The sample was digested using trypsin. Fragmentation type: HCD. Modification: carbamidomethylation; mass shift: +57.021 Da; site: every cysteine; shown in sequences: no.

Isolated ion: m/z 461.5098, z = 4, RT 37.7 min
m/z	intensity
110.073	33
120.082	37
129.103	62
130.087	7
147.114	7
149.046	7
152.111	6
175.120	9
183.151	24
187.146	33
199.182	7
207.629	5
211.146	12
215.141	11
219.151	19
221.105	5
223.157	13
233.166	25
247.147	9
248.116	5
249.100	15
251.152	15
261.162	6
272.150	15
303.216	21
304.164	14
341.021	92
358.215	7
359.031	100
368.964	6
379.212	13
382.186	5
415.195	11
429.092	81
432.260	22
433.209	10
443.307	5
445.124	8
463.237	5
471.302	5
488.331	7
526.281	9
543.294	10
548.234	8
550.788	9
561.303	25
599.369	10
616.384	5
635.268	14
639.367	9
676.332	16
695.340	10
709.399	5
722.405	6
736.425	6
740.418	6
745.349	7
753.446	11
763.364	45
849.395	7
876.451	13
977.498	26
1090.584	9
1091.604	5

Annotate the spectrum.
147.114 is y1, 303.216 is y2, 152.111 is y2(2+), 432.260 is y3, 561.303 is y4, 676.332 is y5, 763.364 is y6, 382.186 is y6(2+), 876.451 is y7, 977.498 is y8, 1090.584 is y9, 488.331 is b4, 616.384 is b5, 753.446 is b6, 129.103 is y1-H2O, 130.087 is y1-NH3, 207.629 is y3-H2O(2+), 543.294 is y4-H2O, 272.150 is y4-H2O(2+), 745.349 is y6-H2O, 211.146 is b2-NH3, 358.215 is b3-NH3, 471.302 is b4-NH3, 736.425 is b6-NH3, 379.212 is int IQH, 415.195 is int EER, 526.281 is int FIQH, 110.073 is imm(H), 120.082 is imm(F)

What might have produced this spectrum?
KVFIQHITLSDEERK
P(correct): 99%

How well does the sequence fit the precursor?
Calculated m/z 461.5073 implies an error of +5.5 ppm.

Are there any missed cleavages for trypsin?
2 in total, after K1 and R14.

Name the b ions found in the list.
b4, b5 and b6.